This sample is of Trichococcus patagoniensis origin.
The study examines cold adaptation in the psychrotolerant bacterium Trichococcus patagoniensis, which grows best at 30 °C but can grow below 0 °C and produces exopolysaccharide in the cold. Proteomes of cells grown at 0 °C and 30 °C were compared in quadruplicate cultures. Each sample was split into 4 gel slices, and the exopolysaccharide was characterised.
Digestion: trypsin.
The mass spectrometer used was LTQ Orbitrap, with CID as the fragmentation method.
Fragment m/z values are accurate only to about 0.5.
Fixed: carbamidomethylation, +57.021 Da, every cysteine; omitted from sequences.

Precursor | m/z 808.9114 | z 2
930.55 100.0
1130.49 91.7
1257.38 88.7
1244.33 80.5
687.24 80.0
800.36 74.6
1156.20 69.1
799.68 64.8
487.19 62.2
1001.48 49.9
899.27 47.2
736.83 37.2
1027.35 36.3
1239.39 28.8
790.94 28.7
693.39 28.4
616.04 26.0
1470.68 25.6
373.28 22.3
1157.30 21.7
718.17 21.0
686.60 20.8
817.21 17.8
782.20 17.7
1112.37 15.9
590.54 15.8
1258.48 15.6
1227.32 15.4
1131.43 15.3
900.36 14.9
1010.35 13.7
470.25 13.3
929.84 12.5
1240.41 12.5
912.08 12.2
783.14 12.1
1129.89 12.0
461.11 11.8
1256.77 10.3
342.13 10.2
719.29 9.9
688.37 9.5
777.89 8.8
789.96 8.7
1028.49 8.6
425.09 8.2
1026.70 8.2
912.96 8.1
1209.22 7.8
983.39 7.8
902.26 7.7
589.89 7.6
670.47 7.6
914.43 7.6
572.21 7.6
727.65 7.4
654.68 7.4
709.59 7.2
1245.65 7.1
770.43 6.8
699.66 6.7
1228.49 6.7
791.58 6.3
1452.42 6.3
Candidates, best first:
1. SGSKTEQVIAENPEK | firm
Modifications: none; Elemental formula: C67H113N19O27; Intensity explained: 81%; Bonds covered: 12 of 14; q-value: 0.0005; Species: Trichococcus patagoniensis; Measured neutral mass: 1615.808 Da
Ion assignments: b_4-H2O = 342.13; y_3 = 373.28; b_5 = 461.11; y_4-NH3 = 470.25; y_4 = 487.19; b_6-H2O = 572.21; y_5 = 616.04; y_6 = 687.24; y_6 13C = 688.37; y_12(2+) = 693.39; b_7 = 718.17; b_7 13C = 719.29; y_13(2+) = 736.83; y_7-H2O = 782.20; precursor-H2O(2+) = 799.68; y_7 = 800.36; b_8 = 817.21; y_8 = 899.27; y_8 13C = 900.36; a_9 = 902.26; b_9 = 930.55; b_10-H2O = 983.39; b_10 = 1001.48; y_9-NH3 = 1010.35; y_9 = 1027.35; y_9 13C = 1028.49; b_11-H2O = 1112.37; b_11 = 1130.49; b_11 13C = 1131.43; y_10 = 1156.20; y_10 13C = 1157.30; b_12-NH3 = 1227.32; b_12-NH3 13C = 1228.49; b_12 = 1244.33; y_11 = 1257.38; y_11 13C = 1258.48; b_14-H2O = 1452.42; b_14 = 1470.68